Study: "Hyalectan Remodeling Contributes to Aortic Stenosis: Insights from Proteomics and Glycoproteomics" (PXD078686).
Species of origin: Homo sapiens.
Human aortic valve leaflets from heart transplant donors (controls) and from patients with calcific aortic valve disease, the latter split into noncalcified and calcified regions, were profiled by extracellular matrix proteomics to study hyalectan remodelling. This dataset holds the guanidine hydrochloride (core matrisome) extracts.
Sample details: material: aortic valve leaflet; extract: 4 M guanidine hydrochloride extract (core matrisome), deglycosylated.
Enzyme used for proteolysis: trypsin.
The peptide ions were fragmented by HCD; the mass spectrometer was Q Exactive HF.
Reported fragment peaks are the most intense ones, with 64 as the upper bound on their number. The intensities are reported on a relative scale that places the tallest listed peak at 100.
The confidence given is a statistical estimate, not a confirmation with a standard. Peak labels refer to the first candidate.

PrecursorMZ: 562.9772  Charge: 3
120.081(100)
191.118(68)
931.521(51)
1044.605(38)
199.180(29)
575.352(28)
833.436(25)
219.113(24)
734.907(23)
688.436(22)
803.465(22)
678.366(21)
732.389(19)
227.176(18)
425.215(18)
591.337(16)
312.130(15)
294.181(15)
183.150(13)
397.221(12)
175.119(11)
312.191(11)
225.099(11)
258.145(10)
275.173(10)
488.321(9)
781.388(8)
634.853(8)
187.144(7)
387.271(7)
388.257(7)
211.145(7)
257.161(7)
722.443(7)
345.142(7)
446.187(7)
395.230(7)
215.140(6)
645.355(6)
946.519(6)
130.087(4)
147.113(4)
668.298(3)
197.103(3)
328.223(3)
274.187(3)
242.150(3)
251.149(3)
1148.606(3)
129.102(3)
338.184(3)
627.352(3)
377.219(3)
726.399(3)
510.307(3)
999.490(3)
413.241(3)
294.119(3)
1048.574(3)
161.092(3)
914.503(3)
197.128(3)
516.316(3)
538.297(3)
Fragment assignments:
ion	m/z
immonium F	120.081
y1	175.119
int TI-CO	187.144
a2	191.118
int SH-CO	197.103
int TI-H2O	197.128
int TI	215.140
b2	219.113
int SH	225.099
int LQ	242.150
int HL	251.149
y2-NH3	257.161
y2	274.187
int SSH-H2O	294.119
int SSH	312.130
int SHL	338.184
y3	387.271
int LSSH	425.215
y4	488.321
y5	575.352
y10++	591.337
y11++	634.853
y12++	678.366
y6	688.436
y13-NH3++	726.399
y13++	734.907
y7	803.465
y8-NH3	914.503
y8	931.521
b9	999.490
y9	1044.605
Rank 1: AFLSSHLQDLSTIVR (0.99)
Formula: C75H123N21O23
Calculated monoisotopic mass: 1685.9101 Da
Matched intensity: 67%
Backbone bonds with an ion: 13 of 14
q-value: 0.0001
Source protein: Collagen alpha-1(XV) chain (COL15A1, P39059)
Residues: 1252-1266
Precursor neutral mass: 1685.910 Da
Order taken from the database: A1-F2
Likely co-fragmented peptide: LLTPITTLTSEQIQK (3+, m/z 562.66): y1 147.113, b2 227.176, y2 275.173, b3 328.223, y3 388.257, y4 516.316, y5 645.355, y6 732.389, y7 833.436, y8 946.519